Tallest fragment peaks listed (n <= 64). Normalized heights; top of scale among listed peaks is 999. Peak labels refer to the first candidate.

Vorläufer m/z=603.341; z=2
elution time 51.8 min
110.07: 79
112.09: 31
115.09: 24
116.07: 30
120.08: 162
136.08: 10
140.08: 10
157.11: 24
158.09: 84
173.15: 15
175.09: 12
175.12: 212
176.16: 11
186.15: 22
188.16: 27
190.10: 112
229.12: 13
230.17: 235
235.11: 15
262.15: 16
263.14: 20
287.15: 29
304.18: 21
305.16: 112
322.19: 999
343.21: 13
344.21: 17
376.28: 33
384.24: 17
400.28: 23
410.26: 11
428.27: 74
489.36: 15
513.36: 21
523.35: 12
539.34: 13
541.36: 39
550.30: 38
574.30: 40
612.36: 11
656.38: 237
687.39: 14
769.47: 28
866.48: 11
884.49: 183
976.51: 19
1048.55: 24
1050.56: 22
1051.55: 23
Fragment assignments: imm(R-NH3) at 112.09 | imm(F) at 120.08 | y1-H2O at 157.11 | y1-NH3 at 158.09 | y1 at 175.12 | internal LD at 229.12 | tag ion at 230.17 | y2-H2O at 304.18 | y2-NH3 at 305.16 | y2 at 322.19 | a2 at 400.28 | b2-H2O at 410.26 | b2 at 428.27 | a3 at 513.36 | b3-H2O at 523.35 | b3 at 541.36 | y4 at 550.30 | b4 at 656.38 | b5 at 769.47 | b6-H2O at 866.48 | b6 at 884.49
Ranked matches: {"(tmt)-PTLDLDFR": 0.99}
Molecular formula: C52[13C]4H89N12[15N]O16; Calculated monoisotopic mass: 1204.6655 Da; Share of listed intensity explained: 79%; Cleavages seen: 6 of 7; Protein's organism: Mus musculus; Neutral mass: 1204.667 Da; Specificity: one end was not made by the enzyme; Order not shown by the fragments: P1-T2

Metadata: Material from Mus musculus was analysed. The sample: strain: C57BL/6 background; material: tibialis anterior muscle; health: mixed: healthy and Duchenne muscular dystrophy models; time: 16 weeks of age; multiplexed genotypes: wild type, mdx, mdx52 (3 mice each); fraction: IEF fraction 28. The proteins underwent trypsin digestion. Recorded with HCD fragmentation (instrument: Q Exactive).